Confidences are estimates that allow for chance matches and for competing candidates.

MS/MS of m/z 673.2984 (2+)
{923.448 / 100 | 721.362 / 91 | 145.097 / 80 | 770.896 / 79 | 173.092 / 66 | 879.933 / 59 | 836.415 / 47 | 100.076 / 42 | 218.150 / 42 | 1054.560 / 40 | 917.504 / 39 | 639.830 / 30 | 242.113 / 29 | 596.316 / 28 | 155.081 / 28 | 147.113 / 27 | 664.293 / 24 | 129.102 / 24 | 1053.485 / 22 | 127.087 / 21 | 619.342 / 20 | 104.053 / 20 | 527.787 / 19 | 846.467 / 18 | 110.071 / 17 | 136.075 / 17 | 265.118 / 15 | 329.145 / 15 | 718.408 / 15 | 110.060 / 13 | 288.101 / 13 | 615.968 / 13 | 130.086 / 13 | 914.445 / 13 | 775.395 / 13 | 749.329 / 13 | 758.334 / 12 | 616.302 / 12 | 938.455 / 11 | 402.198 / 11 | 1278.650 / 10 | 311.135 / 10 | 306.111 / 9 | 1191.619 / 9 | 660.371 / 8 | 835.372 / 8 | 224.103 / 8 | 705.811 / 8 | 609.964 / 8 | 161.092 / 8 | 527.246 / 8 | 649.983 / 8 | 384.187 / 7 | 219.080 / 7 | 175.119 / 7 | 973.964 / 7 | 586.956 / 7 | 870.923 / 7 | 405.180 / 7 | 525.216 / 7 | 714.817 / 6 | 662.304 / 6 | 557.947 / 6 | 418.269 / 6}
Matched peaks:
mz,ion
175.119,y(1)+ +R
660.371,y(5)+
775.395,y(6)+ +D
938.455,y(7)+ +Y
1053.485,y(8)+ +D
527.246,y(8)++
265.118,a(2)+
664.293,precursor-H2O++
136.075,Imm-Y
Leading candidate: EYDYDEVKER, probable, 90%
Error: -0.8 ppm; Explained intensity: 9%; Bonds covered: 5 of 9; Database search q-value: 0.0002; Precursor neutral mass: 1344.582 Da
Probable second peptide in the scan: ATSSMVYSHHAQVSNSIAK/3 at m/z 673.33, with y(1)+ 147.113, b(2)+ 173.092, y(2)+ 218.150, y(4)+ 418.269, y(6)+ 619.342, y(7)+ 718.408, y(8)+ 846.467, y(9)+ 917.504, y(10)+ 1054.560, y(11)+ 1191.619, y(12)+ 1278.650

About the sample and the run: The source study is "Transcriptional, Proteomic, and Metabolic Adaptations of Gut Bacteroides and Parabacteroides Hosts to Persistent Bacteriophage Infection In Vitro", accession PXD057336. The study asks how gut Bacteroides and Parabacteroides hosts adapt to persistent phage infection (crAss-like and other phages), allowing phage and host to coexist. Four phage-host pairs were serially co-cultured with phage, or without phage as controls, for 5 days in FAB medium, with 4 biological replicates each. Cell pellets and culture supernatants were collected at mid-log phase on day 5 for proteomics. Proteins were proteolysed with trypsin. Acquisition: HCD on Orbitrap Exploris 480.